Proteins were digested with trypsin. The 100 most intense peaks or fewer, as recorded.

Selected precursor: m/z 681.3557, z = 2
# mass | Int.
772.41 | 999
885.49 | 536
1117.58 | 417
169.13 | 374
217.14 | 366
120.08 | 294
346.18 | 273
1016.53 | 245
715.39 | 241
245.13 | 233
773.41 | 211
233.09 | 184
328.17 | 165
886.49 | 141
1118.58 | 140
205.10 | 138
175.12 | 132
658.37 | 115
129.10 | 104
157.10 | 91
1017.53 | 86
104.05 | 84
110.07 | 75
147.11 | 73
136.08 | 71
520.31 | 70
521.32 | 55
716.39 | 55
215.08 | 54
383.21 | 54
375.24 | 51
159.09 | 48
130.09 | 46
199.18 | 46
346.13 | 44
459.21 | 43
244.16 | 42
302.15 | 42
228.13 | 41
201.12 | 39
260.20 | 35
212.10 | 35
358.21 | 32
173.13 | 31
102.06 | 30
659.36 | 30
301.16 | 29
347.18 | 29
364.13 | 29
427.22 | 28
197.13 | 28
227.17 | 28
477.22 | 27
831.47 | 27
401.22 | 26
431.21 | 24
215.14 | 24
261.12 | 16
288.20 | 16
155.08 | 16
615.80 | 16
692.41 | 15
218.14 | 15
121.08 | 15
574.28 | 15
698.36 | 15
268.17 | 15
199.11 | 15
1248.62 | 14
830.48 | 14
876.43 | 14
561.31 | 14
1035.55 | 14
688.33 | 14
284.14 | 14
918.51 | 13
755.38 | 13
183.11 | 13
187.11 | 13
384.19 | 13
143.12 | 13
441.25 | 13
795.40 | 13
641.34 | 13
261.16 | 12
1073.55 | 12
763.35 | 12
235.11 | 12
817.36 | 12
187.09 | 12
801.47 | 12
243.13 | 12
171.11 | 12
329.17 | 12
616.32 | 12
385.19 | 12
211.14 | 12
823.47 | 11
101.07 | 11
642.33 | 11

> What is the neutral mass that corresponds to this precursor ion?
That works out to 1360.697 Da: (m/z − 1.00728) × 2.

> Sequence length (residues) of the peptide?
Residues: 12.

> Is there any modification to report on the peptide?
The answer is no.

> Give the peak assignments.
104.05 imm(M), 143.12 internal-LG-CO, 155.08 internal-GP, 159.09 imm(W), 171.11 internal-LG, 173.13 internal-SL-CO, 175.12 y1, 183.11 internal-SL-H2O, 201.12 internal-SL, 205.10 internal-MT-CO, 212.10 internal-GGP, 215.08 internal-MT-H2O, 217.14 a2, 218.14 a2 iso1, 228.13 internal-LGG, 233.09 internal-MT, 245.13 b2, 284.14 internal-PW, 288.20 y2, 302.15 internal-MLG, 328.17 b3-H2O, 329.17 b3-H2O iso1, 346.13 internal-MTM-H2O, 346.18 b3, 347.18 b3 iso1, 358.21 y3-NH3, 364.13 internal-MTM, 375.24 y3, 459.21 b4-H2O, 477.22 b4, 561.31 y4, 615.80 y11-H2O²⁺, 641.34 y5-NH3, 658.37 y5, 698.36 y6-NH3, 715.39 y6, 716.39 y6 iso1, 755.38 y7-NH3, 772.41 y7, 773.41 y7 iso1, 885.49 y8, 886.49 y8 iso1, 1016.53 y9, 1017.53 y9 iso1, 1117.58 y10, 1118.58 y10 iso1, 1248.62 y11

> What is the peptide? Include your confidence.
LMTMLGGPWSLR, firm, 99%